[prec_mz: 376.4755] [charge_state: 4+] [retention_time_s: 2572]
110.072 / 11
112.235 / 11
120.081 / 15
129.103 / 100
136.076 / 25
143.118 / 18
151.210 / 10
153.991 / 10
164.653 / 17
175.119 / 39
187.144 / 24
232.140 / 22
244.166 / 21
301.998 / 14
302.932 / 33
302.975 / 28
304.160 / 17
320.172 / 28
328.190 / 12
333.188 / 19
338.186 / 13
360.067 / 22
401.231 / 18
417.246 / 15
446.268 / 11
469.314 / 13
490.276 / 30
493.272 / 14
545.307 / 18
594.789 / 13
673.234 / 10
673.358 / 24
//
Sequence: RYIGIVKQAGLER
Probability: 0.99
Lower-ranked matches: n/a
Modified residues: none; Theoretical neutral mass: 1501.8729 Da; Backbone bonds with an ion: 8 of 12; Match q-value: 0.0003; Source protein: Heterogeneous nuclear ribonucleoprotein F (HNRNPF, P52597); Observed mass: 1501.873 Da
Assigned peaks:
- y1, 175.119
- b4, 490.276
- b2, 320.172
- Y immonium, 136.076
- y6, 673.358
- y5, 545.307
- y7^2, 401.231
- y2, 304.160
- y3, 417.246
- IVKQ internal, 469.314

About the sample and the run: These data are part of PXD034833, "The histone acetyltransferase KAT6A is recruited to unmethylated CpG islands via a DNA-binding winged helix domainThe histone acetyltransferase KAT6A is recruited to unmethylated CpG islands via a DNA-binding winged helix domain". The material is from Homo sapiens. Affinity purification–mass spectrometry to identify interaction partners of the histone acetyltransferase KAT6A. FLAG-HA-tagged wild-type KAT6A, a winged helix WH1 KQ-AA DNA-binding mutant and a FLAG-HA-GFP control were stably expressed in HEK293 cells and immunoprecipitated, in biological triplicates. Sample details: strain: HEK293; material: cells; extract: FLAG immunoprecipitation. Protease used: trypsin. Recorded with HCD fragmentation (instrument: Q Exactive HF).